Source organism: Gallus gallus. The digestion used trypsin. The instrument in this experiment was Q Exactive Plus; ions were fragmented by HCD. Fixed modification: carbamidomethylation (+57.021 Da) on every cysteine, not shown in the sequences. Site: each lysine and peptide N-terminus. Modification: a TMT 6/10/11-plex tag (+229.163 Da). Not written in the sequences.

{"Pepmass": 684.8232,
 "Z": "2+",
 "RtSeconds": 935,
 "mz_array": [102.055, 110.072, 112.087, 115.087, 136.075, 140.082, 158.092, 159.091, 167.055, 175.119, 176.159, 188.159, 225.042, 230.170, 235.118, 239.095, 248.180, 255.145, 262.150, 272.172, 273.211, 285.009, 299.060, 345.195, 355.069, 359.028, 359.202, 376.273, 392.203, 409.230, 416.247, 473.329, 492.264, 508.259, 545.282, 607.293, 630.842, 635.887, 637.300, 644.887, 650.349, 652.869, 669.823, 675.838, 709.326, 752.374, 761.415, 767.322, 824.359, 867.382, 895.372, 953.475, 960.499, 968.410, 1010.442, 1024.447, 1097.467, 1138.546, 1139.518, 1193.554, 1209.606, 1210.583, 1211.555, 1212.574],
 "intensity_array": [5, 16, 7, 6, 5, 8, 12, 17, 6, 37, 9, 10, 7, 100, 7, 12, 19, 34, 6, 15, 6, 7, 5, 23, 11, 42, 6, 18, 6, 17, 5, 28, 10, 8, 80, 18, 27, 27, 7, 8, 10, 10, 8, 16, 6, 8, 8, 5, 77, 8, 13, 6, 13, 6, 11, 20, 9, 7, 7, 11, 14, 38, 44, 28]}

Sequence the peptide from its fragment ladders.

Precursor m/z 684.8232 at 2+ works out to 1367.632 Da neutral mass.

y ladder as read from the C-terminus, with water plus a proton (19.018) as the base:
y1 175.119: +156.101 = R
y2 272.172: +97.053 = P
y3 359.202: +87.030 = S
y4 545.282: +186.080 = W
y(n) 1024.447: +479.165 = a gap of unknown composition
The gap from the last y ion to the whole peptide (MH+) is 344.19, which corresponds to D with the terminal +229.16

With a proton (1.007) as the starting point, the b ladder from the N-terminus reads:
b1 345.195: +344.188 = D with the terminal +229.16
b2 508.259: +163.064 = Y
b4 709.326: +201.067 = tentatively N + S, order unknown
b5 824.359: +115.033 = D
b6 1010.442: +186.083 = W
b7 1097.467: +87.025 = S
Difference between MH+ less water and the last b ion: 253.16 = tentatively P + R, order unknown

From these steps alone: DY[gap 201.067]DWSPR.

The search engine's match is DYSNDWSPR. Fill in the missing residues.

201.067 Da is SN, whose residues add up to 201.075.
The peptide's calculated mass is 1367.631 Da.

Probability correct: 99%
Annotated peaks:
112.087	Imm-R-17
136.075	Imm-Y
158.092	y1-17
159.091	Imm-W
175.119	y1
230.170	intact tag
255.145	y2-17
272.172	y2
345.195	b1
359.202	y3
508.259	b2
545.282	y4
709.326	b4
824.359	b5
1010.442	b6
1024.447	y8
1097.467	b7